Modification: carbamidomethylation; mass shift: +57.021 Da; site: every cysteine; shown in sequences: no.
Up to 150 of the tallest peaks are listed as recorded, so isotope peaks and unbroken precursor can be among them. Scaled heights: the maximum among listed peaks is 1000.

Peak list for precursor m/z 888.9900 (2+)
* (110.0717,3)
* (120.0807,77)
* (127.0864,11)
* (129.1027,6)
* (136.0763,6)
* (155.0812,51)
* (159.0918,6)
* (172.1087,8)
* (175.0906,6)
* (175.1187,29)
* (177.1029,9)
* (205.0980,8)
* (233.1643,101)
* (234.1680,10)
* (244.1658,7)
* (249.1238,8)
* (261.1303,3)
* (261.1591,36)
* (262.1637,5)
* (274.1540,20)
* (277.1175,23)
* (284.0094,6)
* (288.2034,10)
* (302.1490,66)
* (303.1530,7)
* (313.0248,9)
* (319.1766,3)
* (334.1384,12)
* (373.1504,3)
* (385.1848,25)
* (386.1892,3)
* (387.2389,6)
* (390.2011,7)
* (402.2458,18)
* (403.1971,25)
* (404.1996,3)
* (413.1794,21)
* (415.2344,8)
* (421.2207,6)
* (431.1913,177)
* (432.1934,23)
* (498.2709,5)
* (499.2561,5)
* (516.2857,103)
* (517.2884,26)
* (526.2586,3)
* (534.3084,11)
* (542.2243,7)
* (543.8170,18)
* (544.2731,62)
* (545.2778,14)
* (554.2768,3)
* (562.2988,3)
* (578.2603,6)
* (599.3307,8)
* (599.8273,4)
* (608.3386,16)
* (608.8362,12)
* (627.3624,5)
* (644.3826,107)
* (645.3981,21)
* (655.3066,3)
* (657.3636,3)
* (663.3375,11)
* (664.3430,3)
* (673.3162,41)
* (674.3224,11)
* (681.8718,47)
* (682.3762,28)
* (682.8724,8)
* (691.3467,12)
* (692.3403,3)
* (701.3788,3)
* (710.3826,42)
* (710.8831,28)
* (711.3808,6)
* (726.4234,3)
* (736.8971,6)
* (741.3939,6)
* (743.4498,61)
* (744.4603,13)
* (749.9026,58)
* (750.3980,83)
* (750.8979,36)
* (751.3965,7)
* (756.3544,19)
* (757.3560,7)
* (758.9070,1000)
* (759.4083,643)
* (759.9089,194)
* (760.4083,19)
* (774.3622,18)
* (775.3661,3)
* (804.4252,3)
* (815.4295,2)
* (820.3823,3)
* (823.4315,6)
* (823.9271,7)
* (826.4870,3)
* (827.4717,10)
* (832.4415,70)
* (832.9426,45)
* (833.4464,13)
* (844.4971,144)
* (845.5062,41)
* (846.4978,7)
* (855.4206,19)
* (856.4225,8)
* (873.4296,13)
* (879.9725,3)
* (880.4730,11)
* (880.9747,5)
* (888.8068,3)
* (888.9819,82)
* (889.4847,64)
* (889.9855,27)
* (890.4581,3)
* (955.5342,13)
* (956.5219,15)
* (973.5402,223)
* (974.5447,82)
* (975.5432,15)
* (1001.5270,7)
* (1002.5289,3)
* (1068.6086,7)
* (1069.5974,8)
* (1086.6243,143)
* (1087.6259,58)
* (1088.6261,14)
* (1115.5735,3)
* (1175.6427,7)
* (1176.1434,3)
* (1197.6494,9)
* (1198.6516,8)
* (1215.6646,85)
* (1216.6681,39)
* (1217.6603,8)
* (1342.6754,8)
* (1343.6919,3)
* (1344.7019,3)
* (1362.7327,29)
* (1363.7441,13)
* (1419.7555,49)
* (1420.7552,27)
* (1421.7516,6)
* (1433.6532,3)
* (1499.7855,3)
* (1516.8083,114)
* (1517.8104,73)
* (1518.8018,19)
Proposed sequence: LFPGFEIETVKNNLR
How sure: very likely
Other contenders: none
Error: +4.7 ppm; Backbone bonds with an ion: 14 of 14; Protein's organism: Homo sapiens; Neutral mass: 1775.965 Da; Order not shown by the fragments: none
Fragment matches:
758.9070 y13++
759.4083 y13++ isotope
973.5402 y8
759.9089 y13++ 2nd isotope
431.1913 PGFE internal
844.4971 y7
1086.6243 y9
1516.8083 y13
644.3826 y5
516.2857 y4
233.1643 a2
1215.6646 y10
750.3980 y13-NH3++
888.9819 parent++
974.5447 y8 isotope
120.0807 imm F
1517.8104 y13 isotope
832.4415 y14++
302.1490 FPG internal
889.4847 parent++ isotope
544.2731 PGFEI internal
743.4498 y6
1087.6259 y9 isotope
749.9026 y13-H2O++
155.0812 PG internal
1419.7555 y12
681.8718 y11++
832.9426 y14++ isotope
710.3826 y12++
673.3162 PGFEIE internal
845.5062 y7 isotope
1216.6681 y10 isotope
750.8979 y13-NH3++ isotope
261.1591 b2
175.1187 y1
1362.7327 y11
710.8831 y12++ isotope
682.3762 y11++ isotope
1420.7552 y12 isotope
889.9855 parent++ 2nd isotope
517.2884 y4 isotope
432.1934 PGFE internal isotope
277.1175 FE internal
1518.8018 y13 2nd isotope
760.4083 y13++ 3rd isotope
543.8170 y9++
402.2458 y3
608.3386 y10++
956.5219 y8-NH3
975.5432 y8 2nd isotope
545.2778 PGFEI internal isotope
1088.6261 y9 2nd isotope
833.4464 y14++ 2nd isotope
955.5342 y8-H2O
1363.7441 y11 isotope
608.8362 y10++ isotope
334.1384 GFE internal
691.3467 b6
674.3224 PGFEIE internal isotope
534.3084 a5
127.0864 PG-CO internal
880.4730 parent-NH3++
234.1680 a2 isotope
827.4717 y7-NH3
288.2034 y2
177.1029 GF-CO internal
1197.6494 y10-H2O
1198.6516 y10-H2O isotope
205.0980 GF internal
249.1238 FE-CO internal
682.8724 y11++ 2nd isotope
599.3307 y10-H2O++
415.2344 b4
1069.5974 y9-NH3
751.3965 y13-NH3++ 2nd isotope
1068.6086 y9-H2O
390.2011 FEI internal
823.9271 y14-H2O++ isotope
303.1530 FPG internal isotope
823.4315 y14-H2O++
711.3808 y12++ 2nd isotope
1421.7516 y12 2nd isotope
387.2389 a4
880.9747 parent-NH3++ isotope
262.1637 b2 isotope
499.2561 y4-NH3
599.8273 y10-H2O++ isotope
826.4870 y7-H2O
562.2988 b5
879.9725 parent-H2O++
726.4234 y6-NH3
804.4252 b7
1115.5735 b10-H2O
701.3788 y12-H2O++
1499.7855 y13-NH3

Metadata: Biological source: Homo sapiens. Protease for the digest: trypsin. Acquired with HCD fragmentation.